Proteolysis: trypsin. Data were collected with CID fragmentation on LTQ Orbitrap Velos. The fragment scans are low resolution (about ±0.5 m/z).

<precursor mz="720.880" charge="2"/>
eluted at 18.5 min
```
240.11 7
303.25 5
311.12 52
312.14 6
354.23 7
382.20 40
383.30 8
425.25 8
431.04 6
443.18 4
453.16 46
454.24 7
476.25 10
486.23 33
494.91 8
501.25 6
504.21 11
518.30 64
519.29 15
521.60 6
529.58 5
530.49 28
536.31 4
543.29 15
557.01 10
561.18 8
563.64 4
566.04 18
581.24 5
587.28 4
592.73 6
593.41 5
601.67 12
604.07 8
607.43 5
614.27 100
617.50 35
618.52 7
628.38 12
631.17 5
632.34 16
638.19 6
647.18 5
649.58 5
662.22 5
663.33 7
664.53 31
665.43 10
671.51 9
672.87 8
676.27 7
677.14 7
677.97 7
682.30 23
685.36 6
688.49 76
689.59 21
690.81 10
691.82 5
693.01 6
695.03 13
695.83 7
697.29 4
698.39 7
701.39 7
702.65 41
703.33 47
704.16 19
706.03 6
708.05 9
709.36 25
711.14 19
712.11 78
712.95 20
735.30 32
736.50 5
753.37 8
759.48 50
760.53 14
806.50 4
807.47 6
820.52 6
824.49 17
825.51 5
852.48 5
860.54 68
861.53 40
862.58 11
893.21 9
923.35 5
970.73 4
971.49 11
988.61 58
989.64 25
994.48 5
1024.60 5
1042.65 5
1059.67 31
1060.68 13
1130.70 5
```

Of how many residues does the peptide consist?
14 residues in total.

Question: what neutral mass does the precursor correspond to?
Result 1439.745 Da; calc: (m/z − 1.00728) × 2.

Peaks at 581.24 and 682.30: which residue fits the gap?
The match is threonine (T): gap 101.06, residue mass 101.05.

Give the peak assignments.
b2 240.11
y2 303.25
b3 311.12
a4 354.23
b4 382.20
b4 M+1 383.30
a5 425.25
b5 453.16
b5 M+1 454.24
y4 518.30
y4 M+1 519.29
y10 2+ 530.49
y11-H2O 2+ 557.01
y11 2+ 566.04
b6 581.24
y5 617.50
y5 M+1 618.52
y6-NH3 671.51
b7 682.30
y6 688.49
y6 M+1 689.59
p-H2O 2+ 712.11
b8 753.37
y7 759.48
y7 M+1 760.53
b9-H2O 806.50
b9-NH3 807.47
b9 824.49
b9 M+1 825.51
y8 860.54
y8 M+1 861.53
y9 988.61
y9 M+1 989.64
y10-NH3 1042.65
y10 1059.67
y10 M+1 1060.68
y11 1130.70

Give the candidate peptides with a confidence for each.
- [-17.0265]-QQAAAQTAAVSQKR: confident, 99%

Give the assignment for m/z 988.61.
m/z 988.61, ion y9, the last 9 residues (QTAAVSQKR), charge 1+.

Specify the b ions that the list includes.
b2, b3, b4, b5, b6, b7, b8 and b9.

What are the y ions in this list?
y2, y4, y5, y6, y7, y8, y9, y10 and y11.